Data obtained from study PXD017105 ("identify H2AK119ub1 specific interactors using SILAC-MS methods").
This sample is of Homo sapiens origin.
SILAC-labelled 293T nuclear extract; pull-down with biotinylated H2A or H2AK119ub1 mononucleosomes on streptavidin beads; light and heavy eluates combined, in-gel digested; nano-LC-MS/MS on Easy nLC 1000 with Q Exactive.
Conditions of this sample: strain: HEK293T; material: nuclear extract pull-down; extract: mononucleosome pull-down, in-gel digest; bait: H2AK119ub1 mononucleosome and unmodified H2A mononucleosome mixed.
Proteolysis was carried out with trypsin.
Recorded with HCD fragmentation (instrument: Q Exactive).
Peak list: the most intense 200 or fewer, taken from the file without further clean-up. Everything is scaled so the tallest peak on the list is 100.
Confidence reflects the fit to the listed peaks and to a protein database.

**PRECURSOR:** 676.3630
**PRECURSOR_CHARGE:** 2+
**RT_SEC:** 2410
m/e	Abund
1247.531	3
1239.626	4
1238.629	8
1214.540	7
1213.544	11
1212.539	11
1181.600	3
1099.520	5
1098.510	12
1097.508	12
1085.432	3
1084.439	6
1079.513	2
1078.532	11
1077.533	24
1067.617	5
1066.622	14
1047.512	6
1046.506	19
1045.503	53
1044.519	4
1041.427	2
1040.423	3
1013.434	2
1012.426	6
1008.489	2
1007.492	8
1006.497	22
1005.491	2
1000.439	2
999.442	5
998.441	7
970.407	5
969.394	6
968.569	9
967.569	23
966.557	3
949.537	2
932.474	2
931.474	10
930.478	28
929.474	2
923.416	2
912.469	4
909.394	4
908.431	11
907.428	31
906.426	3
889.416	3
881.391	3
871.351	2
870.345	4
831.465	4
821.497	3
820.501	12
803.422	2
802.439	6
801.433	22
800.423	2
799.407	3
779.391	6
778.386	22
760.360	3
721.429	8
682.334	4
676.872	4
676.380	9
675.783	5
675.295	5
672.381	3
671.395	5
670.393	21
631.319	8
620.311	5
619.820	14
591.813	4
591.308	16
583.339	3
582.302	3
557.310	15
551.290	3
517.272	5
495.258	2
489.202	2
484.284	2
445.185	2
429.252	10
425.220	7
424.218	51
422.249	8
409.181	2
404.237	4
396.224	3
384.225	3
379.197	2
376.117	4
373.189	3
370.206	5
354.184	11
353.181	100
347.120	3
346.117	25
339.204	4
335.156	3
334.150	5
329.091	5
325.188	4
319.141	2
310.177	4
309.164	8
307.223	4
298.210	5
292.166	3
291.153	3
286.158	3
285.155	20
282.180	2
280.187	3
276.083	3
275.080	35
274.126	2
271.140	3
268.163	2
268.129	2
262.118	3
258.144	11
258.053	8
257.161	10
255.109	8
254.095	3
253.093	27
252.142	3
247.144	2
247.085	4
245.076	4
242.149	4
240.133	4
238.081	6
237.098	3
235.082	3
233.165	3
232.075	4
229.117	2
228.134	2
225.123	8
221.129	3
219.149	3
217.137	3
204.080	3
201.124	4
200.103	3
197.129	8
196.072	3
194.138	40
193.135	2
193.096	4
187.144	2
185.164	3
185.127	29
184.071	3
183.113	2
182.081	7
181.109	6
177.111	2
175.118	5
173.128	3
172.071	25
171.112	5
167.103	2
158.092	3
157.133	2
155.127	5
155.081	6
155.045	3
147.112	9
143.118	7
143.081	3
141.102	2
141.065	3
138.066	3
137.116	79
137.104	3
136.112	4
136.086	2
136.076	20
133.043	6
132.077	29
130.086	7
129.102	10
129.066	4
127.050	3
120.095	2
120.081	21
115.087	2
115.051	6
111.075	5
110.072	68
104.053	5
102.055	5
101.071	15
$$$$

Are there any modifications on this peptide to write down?
Yes. To be listed: a heavy SILAC label on K3 and a heavy SILAC label on R11.

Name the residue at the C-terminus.
Arginine [R].

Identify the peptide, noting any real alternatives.
IGK[Label:13C(6)15N(2)]DEMLQMIR[Label:13C(6)15N(4)] - near certain

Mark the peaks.
y1 at 185.127, y2 at 298.210, y3 at 429.252, y4 at 557.310, y5 at 670.393, y6 at 801.433, y7 at 930.478, y8 at 1045.503, y9++ at 591.308, y10 at 1238.629, y10++ at 619.820, b2 at 171.112, b3 at 307.223, b4 at 422.249, b5 at 551.290, b6 at 682.334, y7-H2O at 912.469, y9-H2O++ at 582.302, b4-H2O at 404.237, b7-NH3 at 778.386, a2 at 143.118, internal GK[Label:13C(6)15N(2)]D at 309.164, internal MLQ at 373.189, internal DEM at 376.117, internal DEML at 489.202, Imm-Q at 101.071, Imm-E at 102.055, Imm-M at 104.053, y9++ M+1 at 591.813, y5 M+1 at 671.395, b7-NH3 M+1 at 779.391, y6 M+1 at 802.439, y7 M+1 at 931.474, y7 M+2 at 932.474, y8 M+1 at 1046.506, y8 M+2 at 1047.512, y10 M+1 at 1239.626

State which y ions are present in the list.
y1, y2, y3, y4, y5, y6, y7, y8, y9 and y10.

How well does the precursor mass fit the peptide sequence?
The theoretical m/z is 676.3632, which gives an error of -0.3 ppm.

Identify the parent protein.
SWI/SNF-related matrix-associated actin-dependent regulator of chromatin subfamily A member 5 (SMARCA5, O60264), residues 645 to 655.